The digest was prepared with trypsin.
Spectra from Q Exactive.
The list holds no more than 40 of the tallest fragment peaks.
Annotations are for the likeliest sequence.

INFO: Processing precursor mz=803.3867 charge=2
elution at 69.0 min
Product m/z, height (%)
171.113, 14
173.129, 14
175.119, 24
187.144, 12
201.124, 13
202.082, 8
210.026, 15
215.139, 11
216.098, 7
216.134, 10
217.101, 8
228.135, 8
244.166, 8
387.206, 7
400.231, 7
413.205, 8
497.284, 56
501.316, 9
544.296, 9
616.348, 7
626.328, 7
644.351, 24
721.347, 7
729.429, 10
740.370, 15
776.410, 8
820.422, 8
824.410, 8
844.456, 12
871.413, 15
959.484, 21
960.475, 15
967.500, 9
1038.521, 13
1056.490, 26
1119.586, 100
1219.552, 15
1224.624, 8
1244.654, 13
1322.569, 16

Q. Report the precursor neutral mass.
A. From (m/z − 1.00728) × 2 we get 1604.759 Da.

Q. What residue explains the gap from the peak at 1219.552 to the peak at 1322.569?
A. The distance between the peaks is 103.017, which fits the residue mass of cysteine (C), 103.009.

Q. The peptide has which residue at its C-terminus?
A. R, that is, arginine.

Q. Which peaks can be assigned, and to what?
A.
mz,ion
175.119,y(1) +R
400.231,y(4) +PGA
497.284,y(5) +P
626.328,y(6) +E
740.370,y(7) +N
871.413,y(8) +M
1056.490,y(10) +GQ
1219.552,y(11) +Y
1322.569,y(12) +C
171.113,b(2) +VA
387.206,b(4) +LC

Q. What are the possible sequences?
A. VALCYGQMNEPPGAR - 99%

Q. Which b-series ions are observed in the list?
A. b2 and b4.

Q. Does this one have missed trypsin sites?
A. None present.